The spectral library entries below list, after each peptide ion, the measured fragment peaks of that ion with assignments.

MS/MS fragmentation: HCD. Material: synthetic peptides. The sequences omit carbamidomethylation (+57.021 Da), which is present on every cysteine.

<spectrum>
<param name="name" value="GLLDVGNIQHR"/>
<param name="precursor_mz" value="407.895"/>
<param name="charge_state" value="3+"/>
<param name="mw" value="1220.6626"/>
<peak_mz>104.053 110.071 120.081 129.102 143.118 147.112 147.414 147.426 147.438 171.113 175.119 183.113 187.107 199.180 201.123 215.102 227.175 229.118 240.146 251.103 267.116 284.196 312.177 318.676 333.405 334.185 354.182 362.696 369.225 389.204 390.190 391.184 399.285 406.180 412.230 417.250 440.237 456.316 460.741 461.234 461.728 469.743 490.296 512.133 515.329 517.278 517.774 520.317 526.285 539.294 553.320 559.142 586.300 587.302 589.367 667.364 683.380 700.389 702.449 716.408 724.385 747.401 823.452 1074.446</peak_mz>
<ab>5 6 5 4 100 7 5 4 4 28 12 5 18 17 6 6 7 16 4 7 10 6 11 5 4 5 5 33 6 8 10 6 4 4 54 5 14 4 4 7 4 53 7 4 5 4 7 8 61 9 8 4 5 13 17 10 10 4 4 8 42 4 10 4</ab>
<assignment>"" "Imm-H" "" "" "a_2" "" "" "" "" "b_2" "y_1" "" "int DV-CO" "int LL-CO" "int LD-CO" "int DV" "int LL" "int LD" "" "" "" "b_3" "y_2" "" "" "y_5^2" "y_6-NH3^2" "y_6^2" "" "" "" "" "" "" "y_7^2" "" "y_3" "" "y_8-H2O^2" "y_8-NH3^2" "" "y_8^2" "" "" "" "y_9-H2O^2" "y_9-NH3^2" "" "y_9^2" "" "y_4" "" "" "" "" "y_5" "" "" "" "" "y_6" "" "y_7" ""</assignment>
</spectrum>
Confidence: confident, 99%